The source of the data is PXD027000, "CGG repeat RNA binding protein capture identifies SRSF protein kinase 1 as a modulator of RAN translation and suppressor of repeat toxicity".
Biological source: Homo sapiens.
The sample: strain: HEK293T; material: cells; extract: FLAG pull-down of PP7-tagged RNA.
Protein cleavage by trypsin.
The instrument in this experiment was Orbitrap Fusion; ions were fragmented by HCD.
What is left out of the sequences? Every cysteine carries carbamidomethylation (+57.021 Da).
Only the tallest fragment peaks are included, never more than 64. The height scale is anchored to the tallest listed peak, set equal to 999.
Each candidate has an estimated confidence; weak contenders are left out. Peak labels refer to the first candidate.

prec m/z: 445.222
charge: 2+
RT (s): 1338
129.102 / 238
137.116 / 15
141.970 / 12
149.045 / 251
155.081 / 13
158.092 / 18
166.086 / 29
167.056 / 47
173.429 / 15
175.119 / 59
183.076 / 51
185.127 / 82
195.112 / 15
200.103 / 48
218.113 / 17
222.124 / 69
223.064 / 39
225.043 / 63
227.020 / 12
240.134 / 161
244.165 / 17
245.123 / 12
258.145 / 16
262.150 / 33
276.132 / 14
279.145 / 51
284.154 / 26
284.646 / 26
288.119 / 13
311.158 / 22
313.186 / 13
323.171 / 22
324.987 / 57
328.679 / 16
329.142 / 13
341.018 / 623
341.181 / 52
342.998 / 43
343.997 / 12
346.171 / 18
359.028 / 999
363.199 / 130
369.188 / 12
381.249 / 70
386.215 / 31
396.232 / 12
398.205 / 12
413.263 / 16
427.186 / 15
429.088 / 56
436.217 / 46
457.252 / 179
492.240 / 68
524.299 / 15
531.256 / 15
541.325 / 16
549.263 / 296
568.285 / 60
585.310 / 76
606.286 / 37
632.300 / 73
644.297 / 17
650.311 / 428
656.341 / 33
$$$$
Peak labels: y6 (650.31) | y5 (549.26) | b2 (240.13) | y3 (363.20) | y6-H2O (632.30) | b2-H2O (222.12) | y4 (492.24) | y1 (175.12) | b3 (341.18) | precursor-H2O^2 (436.22) | y2 (262.15) | b3-H2O (323.17) | y3-NH3 (346.17) | y1-NH3 (158.09) | y5-H2O (531.26) | internal TGE (288.12) | a3 (313.19) | b4 (398.21) | y2-NH3 (245.12)
Best candidate: [Gln->pyro-Glu]-QKTGETSR (prob. 0.99)
PTMs: cyclisation to pyroglutamate on the N-terminus; Explained intensity: 30%; Protein match: Activated RNA polymerase II transcriptional coactivator p15 (SUB1, P53999); Residues the ladder does not order: Q1-K2